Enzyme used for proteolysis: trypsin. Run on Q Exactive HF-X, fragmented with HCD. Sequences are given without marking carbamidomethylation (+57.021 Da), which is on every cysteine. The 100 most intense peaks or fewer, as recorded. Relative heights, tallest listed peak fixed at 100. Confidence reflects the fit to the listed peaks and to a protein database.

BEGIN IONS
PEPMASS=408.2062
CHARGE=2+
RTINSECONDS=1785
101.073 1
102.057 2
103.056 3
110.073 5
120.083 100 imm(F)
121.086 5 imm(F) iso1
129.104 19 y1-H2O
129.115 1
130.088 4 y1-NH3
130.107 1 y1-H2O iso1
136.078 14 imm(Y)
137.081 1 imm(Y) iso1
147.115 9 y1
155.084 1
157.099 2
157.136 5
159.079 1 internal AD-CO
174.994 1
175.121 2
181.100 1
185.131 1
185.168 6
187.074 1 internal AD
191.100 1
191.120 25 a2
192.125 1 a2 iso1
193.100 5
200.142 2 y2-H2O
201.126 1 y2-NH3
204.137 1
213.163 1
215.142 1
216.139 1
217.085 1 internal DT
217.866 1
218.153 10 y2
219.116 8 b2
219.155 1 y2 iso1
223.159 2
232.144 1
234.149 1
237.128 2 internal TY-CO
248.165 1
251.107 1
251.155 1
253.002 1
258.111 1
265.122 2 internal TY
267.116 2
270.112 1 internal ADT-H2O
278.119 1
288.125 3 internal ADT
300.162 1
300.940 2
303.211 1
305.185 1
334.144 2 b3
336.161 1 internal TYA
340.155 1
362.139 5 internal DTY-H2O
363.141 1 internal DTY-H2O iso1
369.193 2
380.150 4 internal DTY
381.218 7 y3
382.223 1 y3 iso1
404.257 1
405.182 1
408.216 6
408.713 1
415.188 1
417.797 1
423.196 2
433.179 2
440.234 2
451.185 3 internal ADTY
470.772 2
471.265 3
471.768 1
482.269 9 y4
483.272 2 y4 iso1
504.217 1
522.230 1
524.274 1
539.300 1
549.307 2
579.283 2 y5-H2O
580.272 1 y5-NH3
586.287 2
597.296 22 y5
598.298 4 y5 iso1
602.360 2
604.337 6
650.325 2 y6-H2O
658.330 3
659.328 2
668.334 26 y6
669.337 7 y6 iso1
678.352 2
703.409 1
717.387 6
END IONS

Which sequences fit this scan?
  FADTYAK (99%)

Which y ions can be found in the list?
y1, y2, y3, y4, y5 and y6.

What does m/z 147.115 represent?
Peak at m/z 147.115, assigned y1: the last residue (K), charge 1+.

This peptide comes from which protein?
GNAT family N-acetyltransferase (RAK27_16165, A0AAW9JX29, Carnobacterium maltaromaticum), residues 112 to 118.

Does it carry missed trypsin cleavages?
No.